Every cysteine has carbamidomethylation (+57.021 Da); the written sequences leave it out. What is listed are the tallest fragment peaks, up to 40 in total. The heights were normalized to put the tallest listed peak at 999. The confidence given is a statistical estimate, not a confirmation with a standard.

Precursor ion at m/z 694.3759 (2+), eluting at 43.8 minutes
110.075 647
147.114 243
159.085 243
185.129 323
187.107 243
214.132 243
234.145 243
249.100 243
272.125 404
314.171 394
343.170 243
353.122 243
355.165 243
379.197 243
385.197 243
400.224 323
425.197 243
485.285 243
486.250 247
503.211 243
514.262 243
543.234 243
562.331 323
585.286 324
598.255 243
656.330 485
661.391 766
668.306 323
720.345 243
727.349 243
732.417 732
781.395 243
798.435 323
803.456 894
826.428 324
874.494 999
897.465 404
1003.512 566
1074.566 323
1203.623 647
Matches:
1. LAEAEAAAVASAVSK (99%)
Modifications: none
Formula: C59H102N16O22
Backbone bonds with an ion: 10 of 14
Order taken from the database: L1-A2, A4-E5, S11-V13
What each peak is:
y10: 874.494
y9: 803.456
y7: 661.391
y8: 732.417
y13: 1203.623
b7: 656.330
internal AEA: 272.125
b10: 897.465
b3: 314.171
b9: 826.428
b6: 585.286
b2: 185.129
a9: 798.435
y12: 1074.566
y1: 147.114
internal VS: 187.107
y2: 234.145
b8: 727.349

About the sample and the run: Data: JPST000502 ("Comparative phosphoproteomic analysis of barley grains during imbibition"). Sample conditions: organism: Hordeum vulgare; strain: Golden Promise; material: embryo; extract: phosphopeptide enrichment (HAMMOC, titania). Protein digestion was performed with trypsin. Analysis was carried out on TripleTOF 5600.